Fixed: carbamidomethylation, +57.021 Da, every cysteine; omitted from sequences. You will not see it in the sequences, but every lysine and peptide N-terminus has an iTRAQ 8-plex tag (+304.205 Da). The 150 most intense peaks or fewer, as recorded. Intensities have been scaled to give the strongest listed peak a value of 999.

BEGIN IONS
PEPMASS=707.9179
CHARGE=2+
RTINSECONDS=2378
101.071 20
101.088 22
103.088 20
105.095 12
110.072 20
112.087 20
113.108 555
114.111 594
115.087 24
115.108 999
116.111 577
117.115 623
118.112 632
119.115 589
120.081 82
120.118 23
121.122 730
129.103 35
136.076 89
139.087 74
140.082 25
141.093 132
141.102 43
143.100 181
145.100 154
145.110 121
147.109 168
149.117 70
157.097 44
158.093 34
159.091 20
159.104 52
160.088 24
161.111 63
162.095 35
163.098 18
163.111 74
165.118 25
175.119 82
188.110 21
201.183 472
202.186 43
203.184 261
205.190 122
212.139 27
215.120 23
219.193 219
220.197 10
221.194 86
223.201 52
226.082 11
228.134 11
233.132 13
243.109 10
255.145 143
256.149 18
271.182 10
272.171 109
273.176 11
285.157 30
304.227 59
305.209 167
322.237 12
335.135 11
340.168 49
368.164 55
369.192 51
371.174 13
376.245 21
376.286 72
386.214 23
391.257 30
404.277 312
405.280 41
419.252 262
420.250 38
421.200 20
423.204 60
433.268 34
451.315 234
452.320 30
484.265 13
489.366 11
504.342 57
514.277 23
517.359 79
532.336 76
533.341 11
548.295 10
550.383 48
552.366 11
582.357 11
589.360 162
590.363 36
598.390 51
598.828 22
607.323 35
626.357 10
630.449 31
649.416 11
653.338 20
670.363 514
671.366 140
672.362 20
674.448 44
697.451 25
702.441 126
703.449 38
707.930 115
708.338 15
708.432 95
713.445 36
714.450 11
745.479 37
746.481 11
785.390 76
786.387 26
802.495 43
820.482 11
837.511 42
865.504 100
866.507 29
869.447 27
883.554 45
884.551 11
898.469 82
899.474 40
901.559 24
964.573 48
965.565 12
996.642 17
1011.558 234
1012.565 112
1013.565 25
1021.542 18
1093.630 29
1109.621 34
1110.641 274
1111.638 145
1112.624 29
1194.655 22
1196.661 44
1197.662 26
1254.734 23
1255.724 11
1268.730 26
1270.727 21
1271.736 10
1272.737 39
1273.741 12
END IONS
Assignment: VLLDGVQNPR (confident)
PTMs: only the fixed ones; Mass error: -2.4 ppm; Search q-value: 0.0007; From protein: Complement C3 (C3, P01024); Residues: 306-315; Organism: Homo sapiens; Stretches of unproven order: none
Assigned peaks:
Imm-Q	101.071
Imm-R-NH3	112.087
reporter ion	113.108
reporter ion	114.111
reporter ion	115.108
reporter ion	116.111
reporter ion	117.115
reporter ion	118.112
reporter ion	119.115
reporter ion	120.118
reporter ion	121.122
y1-NH3	158.093
y1	175.119
y2-NH3	255.145
y2-NH3 13C	256.149
y2	272.171
y2 13C	273.176
int(GVQ)	285.157
y3-NH3	369.192
a1	376.286
y3	386.214
b1	404.277
b1 13C	405.280
a2	489.366
y4	514.277
b2	517.359
b3	630.449
y6-NH3	653.338
y6	670.363
y6 13C	671.366
b4	745.479
b4 13C	746.481
y7	785.390
y7 13C	786.387
b5	802.495
b6-H2O	883.554
b6-H2O 13C	884.551
y8	898.469
y8 13C	899.474
b6	901.559
y9	1011.558
y9 13C	1012.565
y9 13C2	1013.565

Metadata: Organism: Homo sapiens. Experimental condition: material: uterosacral ligament connective tissue. Enzyme used for proteolysis: trypsin. Data acquired on Q Exactive.